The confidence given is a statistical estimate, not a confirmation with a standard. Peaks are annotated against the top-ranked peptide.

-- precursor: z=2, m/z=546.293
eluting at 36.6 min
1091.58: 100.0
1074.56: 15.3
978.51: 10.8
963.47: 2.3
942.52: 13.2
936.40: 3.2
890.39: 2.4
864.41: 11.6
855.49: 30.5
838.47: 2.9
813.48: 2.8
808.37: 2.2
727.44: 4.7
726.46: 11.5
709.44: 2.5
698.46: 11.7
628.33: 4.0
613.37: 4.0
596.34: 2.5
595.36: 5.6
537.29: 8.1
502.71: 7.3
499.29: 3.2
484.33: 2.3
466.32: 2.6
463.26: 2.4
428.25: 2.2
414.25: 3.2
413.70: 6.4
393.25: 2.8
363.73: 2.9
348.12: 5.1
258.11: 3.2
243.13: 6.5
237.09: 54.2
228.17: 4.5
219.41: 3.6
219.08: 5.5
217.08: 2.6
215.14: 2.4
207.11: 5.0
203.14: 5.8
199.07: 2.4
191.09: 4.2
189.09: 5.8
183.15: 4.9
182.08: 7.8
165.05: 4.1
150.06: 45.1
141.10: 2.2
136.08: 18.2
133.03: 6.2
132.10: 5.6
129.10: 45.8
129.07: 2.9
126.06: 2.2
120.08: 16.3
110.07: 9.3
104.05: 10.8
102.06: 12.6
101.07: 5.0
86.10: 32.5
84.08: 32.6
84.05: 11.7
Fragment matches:
* 150.06 = y1 +M
* 237.09 = y2 +S
* 864.41 = y7
* 963.47 = y8 +V
* 228.17 = b2 +KV
* 484.33 = b4 +KQ
* 613.37 = b5 +E
* 726.46 = b6 +L
* 363.73 = b6²⁺
* 855.49 = b7 +E
* 428.25 = b7²⁺
* 942.52 = b8 +S
* 219.08 = y2-H2O
* 348.12 = y3-H2O
* 466.32 = b4-H2O
* 595.36 = b5-H2O
* 596.34 = b5-NH3
* 709.44 = b6-NH3
* 838.47 = b7-NH3
* 463.26 = b8-NH3²⁺
* 698.46 = a6
* 537.29 = precursor-H2O²⁺
* 499.29 = KQEL internal
* 84.05 = E-H2O immonium
* 84.08 = K-NH3 immonium
* 86.10 = L/I immonium
* 101.07 = Q immonium
* 102.06 = E immonium
* 104.05 = M immonium
Top hit: KVKQELESM
Reliability: confident
Modified residues: none | Formula: C46H82N12O16S | Theoretical neutral mass: 1090.5692 Da | Matched intensity: 51% | Cleavages seen: 7 of 8 | Neutral mass: 1090.571 Da | Order not fixed by the main ion series: K3-Q4

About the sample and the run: Sample from Homo sapiens. Sample conditions: extract: MHC class I immunoprecipitated peptides. The peptides went into the measurement without being digested by a protease. What were the spectra measured on? orbitrap.